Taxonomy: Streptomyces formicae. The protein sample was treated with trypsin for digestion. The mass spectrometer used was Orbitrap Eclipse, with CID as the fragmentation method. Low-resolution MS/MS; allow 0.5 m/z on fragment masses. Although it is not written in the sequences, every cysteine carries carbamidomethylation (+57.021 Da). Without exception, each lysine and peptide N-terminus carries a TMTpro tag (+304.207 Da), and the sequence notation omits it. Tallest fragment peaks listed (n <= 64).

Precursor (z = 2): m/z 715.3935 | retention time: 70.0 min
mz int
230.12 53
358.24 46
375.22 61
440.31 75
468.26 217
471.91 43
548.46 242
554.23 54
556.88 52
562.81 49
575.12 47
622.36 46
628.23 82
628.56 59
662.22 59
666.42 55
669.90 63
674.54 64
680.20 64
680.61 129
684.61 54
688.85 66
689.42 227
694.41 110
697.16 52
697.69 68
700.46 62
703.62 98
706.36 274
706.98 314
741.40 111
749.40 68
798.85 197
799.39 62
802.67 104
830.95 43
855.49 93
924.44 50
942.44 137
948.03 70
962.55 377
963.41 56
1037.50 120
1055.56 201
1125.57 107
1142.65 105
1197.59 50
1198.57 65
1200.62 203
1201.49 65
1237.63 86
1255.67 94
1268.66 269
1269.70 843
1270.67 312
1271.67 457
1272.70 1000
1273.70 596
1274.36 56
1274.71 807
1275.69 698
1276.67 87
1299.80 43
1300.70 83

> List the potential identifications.
YCINSISLR
Assignment confidence: almost certain, 99%

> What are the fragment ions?
375.22 [y3] | 689.42 [y6] | 802.67 [y7] | 962.55 [y8] | 468.26 [b1] | 628.23 [b2] | 741.40 [b3] | 855.49 [b4] | 942.44 [b5] | 1055.56 [b6] | 1142.65 [b7] | 1255.67 [b8] | 358.24 [y3-NH3] | 924.44 [b5-H2O] | 1037.50 [b6-H2O] | 1125.57 [b7-NH3] | 1237.63 [b8-H2O] | 440.31 [a1] | 706.36 [prec-H2O^2] | 963.41 [y8 13C]

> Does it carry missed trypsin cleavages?
Count: 0.

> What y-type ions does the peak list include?
y3, y6, y7 and y8.